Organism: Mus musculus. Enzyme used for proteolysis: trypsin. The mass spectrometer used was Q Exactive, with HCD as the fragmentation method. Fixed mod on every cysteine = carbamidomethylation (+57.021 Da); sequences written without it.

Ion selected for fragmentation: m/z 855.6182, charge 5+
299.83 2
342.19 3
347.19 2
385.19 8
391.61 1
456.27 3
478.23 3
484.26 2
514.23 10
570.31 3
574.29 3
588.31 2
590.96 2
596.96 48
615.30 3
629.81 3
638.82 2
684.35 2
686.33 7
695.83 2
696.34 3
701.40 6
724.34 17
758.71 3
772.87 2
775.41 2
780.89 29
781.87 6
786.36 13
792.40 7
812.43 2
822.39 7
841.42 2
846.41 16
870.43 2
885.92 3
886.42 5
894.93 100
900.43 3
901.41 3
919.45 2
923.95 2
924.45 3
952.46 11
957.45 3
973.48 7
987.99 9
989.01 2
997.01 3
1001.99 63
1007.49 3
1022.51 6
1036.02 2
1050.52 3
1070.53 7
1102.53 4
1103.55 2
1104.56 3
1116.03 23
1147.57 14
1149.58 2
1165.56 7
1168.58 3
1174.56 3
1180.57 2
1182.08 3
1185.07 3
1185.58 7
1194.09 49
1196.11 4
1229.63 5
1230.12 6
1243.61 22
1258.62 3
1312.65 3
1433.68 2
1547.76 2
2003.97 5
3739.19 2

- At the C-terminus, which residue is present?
  Lysine (K).

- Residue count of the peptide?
  A total of 40 residues.

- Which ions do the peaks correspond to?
  y3 +EAK 347.19
y4 +M 478.23
y5 +H 615.30
y6 +A 686.33
y9 +HNI 1050.52
y10 +P 1147.57
y10++ 574.29
y12++ +DQ 695.83
y13++ +G 724.34
y14++ +L 780.89
y15++ +M 846.41
y16++ +P 894.93
y16+++ 596.96
y19++ +VGV 1022.51
b5 570.31
b7 +GG 684.35
b9 +TN(deam) 900.43
b10 +G 957.45
b11 +I 1070.53
b14 +YEA 1433.68
b17++ +IYH 923.95
b18++ +G 952.46
b19++ +V 1001.99
b21++ +PM 1116.03
b22++ +V 1165.56
b23++ +G 1194.09
b24++ +V 1243.61
y11-NH3 1258.62
y11-NH3++ 629.81
y16-H2O++ 885.92
y16-NH3++ 886.42
b23-H2O++ 1185.07
b23-NH3++ 1185.58
internal PML 342.19
internal GVPM 385.19
internal PMVGV 484.26
internal PMLGD 514.23
b17++ isotope 924.45

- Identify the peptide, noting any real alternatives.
  AFITHGGTN(deam)GIYEAIYHGVPMVGVPMLGDQPHNIAHMEAK, 95%